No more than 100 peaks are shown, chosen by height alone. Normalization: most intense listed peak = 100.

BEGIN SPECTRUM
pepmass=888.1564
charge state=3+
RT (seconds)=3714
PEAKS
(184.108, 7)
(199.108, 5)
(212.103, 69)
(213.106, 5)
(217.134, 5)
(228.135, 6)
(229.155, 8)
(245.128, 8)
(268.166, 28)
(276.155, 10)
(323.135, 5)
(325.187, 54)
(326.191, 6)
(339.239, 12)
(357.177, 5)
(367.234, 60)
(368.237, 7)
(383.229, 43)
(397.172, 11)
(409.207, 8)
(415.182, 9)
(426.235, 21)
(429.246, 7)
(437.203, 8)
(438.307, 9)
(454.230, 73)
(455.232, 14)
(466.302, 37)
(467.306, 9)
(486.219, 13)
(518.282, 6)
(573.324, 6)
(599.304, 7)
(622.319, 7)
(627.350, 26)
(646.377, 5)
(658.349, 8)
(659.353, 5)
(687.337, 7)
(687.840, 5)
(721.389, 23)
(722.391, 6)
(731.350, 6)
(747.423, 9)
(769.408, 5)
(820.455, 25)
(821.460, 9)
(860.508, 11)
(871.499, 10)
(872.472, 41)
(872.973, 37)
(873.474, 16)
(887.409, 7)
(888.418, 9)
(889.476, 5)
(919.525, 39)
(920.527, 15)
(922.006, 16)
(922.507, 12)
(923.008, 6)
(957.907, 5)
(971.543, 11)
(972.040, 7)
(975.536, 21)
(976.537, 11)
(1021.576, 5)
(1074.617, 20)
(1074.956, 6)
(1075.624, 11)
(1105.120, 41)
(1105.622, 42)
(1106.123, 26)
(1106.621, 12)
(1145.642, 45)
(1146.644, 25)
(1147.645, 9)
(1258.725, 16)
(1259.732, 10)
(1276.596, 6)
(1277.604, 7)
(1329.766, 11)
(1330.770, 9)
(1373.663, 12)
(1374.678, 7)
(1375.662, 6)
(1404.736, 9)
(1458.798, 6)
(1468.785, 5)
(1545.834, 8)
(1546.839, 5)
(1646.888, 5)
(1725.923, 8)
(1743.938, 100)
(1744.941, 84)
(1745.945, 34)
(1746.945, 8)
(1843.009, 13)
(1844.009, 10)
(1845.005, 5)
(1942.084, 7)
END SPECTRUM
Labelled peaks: y2 +EK at 276.155, y4 +LE at 518.282, y5 +K at 646.377, y6 +T at 747.423, y7 +L at 860.508, y8 +D at 975.536, y10 +AV at 1145.642, y10^2+ at 573.324, y11 +I at 1258.725, y12 +A at 1329.766, y13 +E at 1458.798, y14 +S at 1545.834, y15 +T at 1646.888, y16 +P at 1743.938, y16^2+ at 872.472, y17 +V at 1843.009, y17^2+ at 922.006, y18 +V at 1942.084, y18^2+ at 971.543, y21^2+ +PAV at 1105.120, b2 +PN at 212.103, b3 +L at 325.187, b4 +E at 454.230, b6 +PA at 622.319, b7 +V at 721.389, b8 +V at 820.455, b9 +V at 919.525, b14 at 1404.736, y16-18 at 1725.923, b4-17 at 437.203, a2 at 184.108, a4 at 426.235, PT internal at 199.108, NL internal at 228.135, PAV internal at 268.166, NLE internal at 357.177, PAVV internal at 367.234, PTSE internal at 415.182, PAVVV internal at 466.302, PTSEA internal at 486.219, PTSEAI internal at 599.304, b2 13C at 213.106, b3 13C at 326.191, PAVV internal 13C at 368.237, b4 13C at 455.232, PAVVV internal 13C at 467.306, b7 13C at 722.391, b8 13C at 821.460, y16^2+ 13C at 872.973, y16^2+ 13C2 at 873.474, b9 13C at 920.527, y17^2+ 13C at 922.507, y17^2+ 13C2 at 923.008, y18^2+ 13C at 972.040, y8 13C at 976.537, y21^2+ 13C at 1105.622, y21^2+ 13C2 at 1106.123, y21^2+ 13C3 at 1106.621, y10 13C at 1146.644, y10 13C2 at 1147.645, y11 13C at 1259.732, y12 13C at 1330.770, y14 13C at 1546.839, y16 13C at 1744.941, y16 13C2 at 1745.945, y16 13C3 at 1746.945, y17 13C at 1844.009, y17 13C2 at 1845.005
Peptide matches:
1. PNLEPAVVVPTSEAIAVDLTKLEEK (confident, 99%)
Mass error: -0.1 ppm | Share of listed intensity explained: 82% | Bonds covered: 19 of 24 | Observed mass: 2661.447 Da | Order not fixed by the main ion series: P1-N2, P5-A6, A16-V17, L22-E23, E24-K25

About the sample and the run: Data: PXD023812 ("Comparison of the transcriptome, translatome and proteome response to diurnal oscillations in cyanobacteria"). Biological source: Synechocystis sp. PCC 6803 substr. GT-I. The sample: strain: PCC 6803 substrain GT-I; material: cells; medium: BG-11; setting: turbidostat photobioreactor, artificial day-night light regime, 7% CO2. The enzyme used for digestion was trypsin. Fragmentation by HCD; spectra measured on Q Exactive HF.